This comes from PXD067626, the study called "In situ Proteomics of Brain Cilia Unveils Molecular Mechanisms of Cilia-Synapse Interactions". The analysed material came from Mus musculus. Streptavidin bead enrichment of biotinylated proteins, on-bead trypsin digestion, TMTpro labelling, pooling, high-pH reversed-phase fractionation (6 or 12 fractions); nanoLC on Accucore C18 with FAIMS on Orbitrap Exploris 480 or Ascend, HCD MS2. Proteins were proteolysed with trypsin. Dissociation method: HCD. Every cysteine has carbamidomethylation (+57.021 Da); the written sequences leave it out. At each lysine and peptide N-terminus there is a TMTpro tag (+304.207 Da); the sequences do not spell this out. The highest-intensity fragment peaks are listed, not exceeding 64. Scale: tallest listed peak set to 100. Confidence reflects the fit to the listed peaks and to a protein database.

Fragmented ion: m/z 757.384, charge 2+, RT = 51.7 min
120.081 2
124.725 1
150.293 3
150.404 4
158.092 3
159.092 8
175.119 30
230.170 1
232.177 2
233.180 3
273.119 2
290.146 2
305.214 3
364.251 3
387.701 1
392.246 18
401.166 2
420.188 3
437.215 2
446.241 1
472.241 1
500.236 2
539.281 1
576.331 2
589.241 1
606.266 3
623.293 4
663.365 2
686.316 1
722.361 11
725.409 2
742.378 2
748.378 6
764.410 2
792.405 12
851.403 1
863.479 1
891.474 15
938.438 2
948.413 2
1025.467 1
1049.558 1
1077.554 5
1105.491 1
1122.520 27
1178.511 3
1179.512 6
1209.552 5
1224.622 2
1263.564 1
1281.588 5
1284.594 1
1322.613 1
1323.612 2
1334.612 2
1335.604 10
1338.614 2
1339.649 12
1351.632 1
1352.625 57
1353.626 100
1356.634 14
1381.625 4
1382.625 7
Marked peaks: 175.119 -> y1, 290.146 -> y2, 437.215 -> y3, 623.293 -> y4, 722.361 -> y5, 851.403 -> y6, 938.438 -> y7, 1025.467 -> y8, 1122.520 -> y9, 392.246 -> b1, 576.331 -> b3, 663.365 -> b4, 792.405 -> b5, 891.474 -> b6, 1077.554 -> b7, 1224.622 -> b8, 1339.649 -> b9, 158.092 -> y1-NH3, 273.119 -> y2-NH3, 420.188 -> y3-NH3, 606.266 -> y4-NH3, 1105.491 -> y9-NH3, 364.251 -> a1, 764.410 -> a5, 863.479 -> a6, 1049.558 -> a7, 748.378 -> precursor-H2O++, 401.166 -> int PSSE, 500.236 -> int PSSEV, 686.316 -> int PSSEVW, 120.081 -> Imm-F, 159.092 -> Imm-W, 305.214 -> intact tag
Rank 1: SPSSEVWFDR (confidence 0.99)
Modified residues: only the fixed ones
Formula: C62[13C]7H101N15[15N]2O21
Calculated monoisotopic mass: 1512.7533 Da
Backbone bonds with an ion: 9 of 9
Source protein: Serine/threonine-protein kinase mTOR (Mtor, Q9JLN9)
Species: Mus musculus
Precursor neutral mass: 1512.753 Da
Residues whose order the peaks leave open: none